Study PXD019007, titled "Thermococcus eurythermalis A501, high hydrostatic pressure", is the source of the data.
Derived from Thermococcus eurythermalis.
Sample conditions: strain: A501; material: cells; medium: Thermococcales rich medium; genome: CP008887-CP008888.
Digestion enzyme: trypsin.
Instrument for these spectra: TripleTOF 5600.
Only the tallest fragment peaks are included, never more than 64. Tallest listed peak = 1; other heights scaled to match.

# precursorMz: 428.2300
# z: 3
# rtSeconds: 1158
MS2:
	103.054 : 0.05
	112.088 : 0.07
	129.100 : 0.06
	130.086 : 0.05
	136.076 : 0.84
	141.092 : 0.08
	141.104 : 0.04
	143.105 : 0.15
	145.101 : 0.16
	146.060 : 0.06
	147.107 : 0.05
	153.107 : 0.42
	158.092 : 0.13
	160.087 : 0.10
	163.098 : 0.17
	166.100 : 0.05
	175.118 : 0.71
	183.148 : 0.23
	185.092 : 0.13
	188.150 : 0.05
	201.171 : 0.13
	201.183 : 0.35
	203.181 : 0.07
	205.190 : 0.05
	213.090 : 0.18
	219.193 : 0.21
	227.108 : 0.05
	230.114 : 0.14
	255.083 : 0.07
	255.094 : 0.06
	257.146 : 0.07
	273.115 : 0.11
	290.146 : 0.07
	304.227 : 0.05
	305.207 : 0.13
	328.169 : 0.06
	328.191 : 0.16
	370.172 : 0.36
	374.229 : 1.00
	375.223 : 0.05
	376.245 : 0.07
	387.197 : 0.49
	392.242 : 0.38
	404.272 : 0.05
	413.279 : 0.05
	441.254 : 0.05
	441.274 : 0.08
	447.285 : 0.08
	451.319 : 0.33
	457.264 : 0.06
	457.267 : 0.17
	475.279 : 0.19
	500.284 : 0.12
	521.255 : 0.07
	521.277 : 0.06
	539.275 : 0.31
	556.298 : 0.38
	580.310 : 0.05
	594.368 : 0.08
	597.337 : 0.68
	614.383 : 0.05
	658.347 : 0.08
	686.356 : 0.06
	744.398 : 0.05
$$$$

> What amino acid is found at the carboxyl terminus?
Arginine, R.

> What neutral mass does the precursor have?
Applying (m/z − 1.00728) × 3 yields 1281.668 Da.

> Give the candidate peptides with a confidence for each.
{"[+304.2054]-SM[+15.9949]FPIPDR": "99%"}

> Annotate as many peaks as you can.
- 158.092: y1-NH3
- 175.118: y1
- 273.115: y2-NH3
- 290.146: y2
- 370.172: y3-NH3
- 387.197: y3
- 392.242: b1
- 475.279: b2-CH4SO
- 500.284: y4
- 521.277: b2-H2O
- 539.275: b2
- 580.310: y5-NH3
- 597.337: y5
- 658.347: a3
- 686.356: b3
- 744.398: y6

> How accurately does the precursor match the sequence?
The theoretical m/z is 428.2304, which gives an error of -1.0 ppm.

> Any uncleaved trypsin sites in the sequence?
The peptide contains none.

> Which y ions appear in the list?
y1, y2, y3, y4, y5 and y6.

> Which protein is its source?
Uncharacterized protein (TEU_02600, A0A097QS79), residues 194 to 201.